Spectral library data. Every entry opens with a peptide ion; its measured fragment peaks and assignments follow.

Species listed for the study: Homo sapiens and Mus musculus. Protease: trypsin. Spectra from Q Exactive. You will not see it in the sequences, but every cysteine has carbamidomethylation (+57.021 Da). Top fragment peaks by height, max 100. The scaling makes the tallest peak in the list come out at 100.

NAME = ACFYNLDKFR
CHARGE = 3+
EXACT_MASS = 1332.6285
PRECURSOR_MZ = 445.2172
#	Product m/z	Int.	Annotation
1	98.10	1
2	115.09	3
3	120.08	14	immonium F
4	129.10	2
5	133.04	2	immonium C(cam)
6	136.08	9	immonium Y
7	147.11	3
8	149.04	5
9	160.04	2
10	167.05	19
11	168.05	1
12	175.12	3	y1+
13	176.02	1
14	178.05	3
15	204.08	3	a2+
16	208.95	1
17	210.02	5
18	212.04	3
19	215.05	3
20	219.15	2
21	223.06	3
22	225.04	5
23	232.07	3	b2+
24	234.00	1
25	235.01	1
26	251.98	2
27	278.11	1
28	280.11	5
29	283.14	6
30	308.10	1
31	311.14	1
32	318.92	1
33	322.19	2	y2+
34	324.98	1
35	341.02	7
36	343.00	3
37	359.03	100
38	383.10	1
39	396.72	2	y6++
40	425.18	1	int FYN
41	429.09	8
42	450.28	4	y3+
43	478.25	4	y7++
44	543.81	2
45	544.31	4
46	551.79	4	y8++
47	565.31	4	y4+
48	593.84	1
49	631.80	1	y9++
50	678.39	2	y5+
51	775.41	2	y6-NH3+
52	792.43	7	y6+
53	955.50	3	y7+
Match probability: 99%

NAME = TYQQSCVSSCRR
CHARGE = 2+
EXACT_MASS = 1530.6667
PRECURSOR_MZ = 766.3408
#	Product m/z	Int.	Annotation
1	112.09	15	immonium R-NH3
2	115.75	3
3	122.64	3
4	129.10	5
5	136.08	6	immonium Y
6	139.18	3
7	146.09	8
8	157.11	7	y1-H2O+
9	175.12	30	y1+
10	237.12	50	a2+
11	257.12	15	int QQ
12	265.12	15	b2+
13	282.14	5
14	292.13	6	int YQ
15	331.22	5	y2+
16	393.18	14	b3+
17	410.20	7
18	463.21	5
19	474.22	4	y3-NH3+
20	495.23	5
21	506.23	10	y8++
22	521.24	7	b4+
23	534.79	6
24	561.26	9	y4-NH3+
25	570.26	8	y9++
26	578.83	4
27	616.77	20
28	625.28	5	y10-H2O++
29	625.77	15	y10-NH3++
30	626.26	4
31	634.28	20	y10++
32	648.29	30	y5-NH3+
33	665.30	4
34	715.82	7	y11++
35	716.32	8	y11++ 13C
36	720.83	38
37	734.72	5
38	735.33	6
39	736.31	5
40	737.33	6
41	742.83	5
42	743.82	5
43	744.32	100
44	747.36	7
45	748.34	5
46	749.33	8
47	749.82	5
48	750.30	4
49	751.33	15
50	751.82	7
51	757.33	61	precursor-H2O++
52	757.83	83	precursor-NH3++
53	764.38	6	y6+
54	907.38	17	y7-NH3+
55	969.42	5
56	994.42	33	y8-NH3+
57	1122.47	28	y9-NH3+
58	1233.50	8
59	1250.53	16	y10-NH3+
60	1357.54	13
61	1375.57	21
Match probability: 99%